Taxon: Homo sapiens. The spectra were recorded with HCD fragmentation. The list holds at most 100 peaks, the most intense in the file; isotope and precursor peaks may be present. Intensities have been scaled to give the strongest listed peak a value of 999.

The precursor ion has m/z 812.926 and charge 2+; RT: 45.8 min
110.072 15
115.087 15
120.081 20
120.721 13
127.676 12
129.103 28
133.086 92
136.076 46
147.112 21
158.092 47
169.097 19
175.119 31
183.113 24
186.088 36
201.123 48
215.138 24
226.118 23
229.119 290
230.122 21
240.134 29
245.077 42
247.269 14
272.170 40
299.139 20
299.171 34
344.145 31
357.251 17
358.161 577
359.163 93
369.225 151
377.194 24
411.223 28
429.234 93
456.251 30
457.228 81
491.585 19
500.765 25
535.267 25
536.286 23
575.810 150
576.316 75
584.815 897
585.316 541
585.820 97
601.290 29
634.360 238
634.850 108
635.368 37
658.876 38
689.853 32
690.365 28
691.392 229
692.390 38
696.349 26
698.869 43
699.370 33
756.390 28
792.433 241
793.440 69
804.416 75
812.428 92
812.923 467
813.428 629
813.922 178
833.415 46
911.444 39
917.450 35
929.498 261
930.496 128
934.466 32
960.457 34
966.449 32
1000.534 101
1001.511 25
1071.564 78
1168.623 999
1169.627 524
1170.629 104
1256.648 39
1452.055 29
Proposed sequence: LDEVPAAHTGPPAPPR (confidence 0.99)
Modifications: none | Calculated monoisotopic mass: 1623.8369 Da | From protein: Leucine-rich repeat-containing protein 56 (LRRC56, Q8IYG6)
What each peak is: 110.072 [imm(H)] | 158.092 [y1-NH3] | 169.097 [internal PA] | 175.119 [y1] | 201.123 [a2] | 229.119 [b2] | 230.122 [b2 iso1] | 240.134 [internal PAA] | 245.077 [internal DE] | 272.170 [y2] | 344.145 [internal DEV] | 358.161 [b3] | 359.163 [b3 iso1] | 369.225 [y3] | 377.194 [internal PAAH] | 429.234 [a4] | 456.251 [y9-H2O++] | 457.228 [b4] | 500.765 [y10++] | 536.286 [y11++] | 575.810 [y12-H2O++] | 576.316 [y12-H2O++ iso1] | 584.815 [y12++] | 585.316 [y12++ iso1] | 585.820 [y12++ iso2] | 634.360 [y6] | 635.368 [y6 iso1] | 689.853 [y14-H2O++] | 690.365 [y14-NH3++] | 691.392 [y7] | 692.390 [y7 iso1] | 696.349 [b7] | 698.869 [y14++] | 699.370 [y14++ iso1] | 756.390 [y15++] | 792.433 [y8] | 793.440 [y8 iso1] | 804.416 [p-NH3++] | 812.923 [p++] | 813.428 [p++ iso1] | 813.922 [p++ iso2] | 833.415 [b8] | 929.498 [y9] | 930.496 [y9 iso1] | 934.466 [b9] | 1000.534 [y10] | 1071.564 [y11] | 1168.623 [y12] | 1169.627 [y12 iso1] | 1170.629 [y12 iso2] | 1256.648 [b13]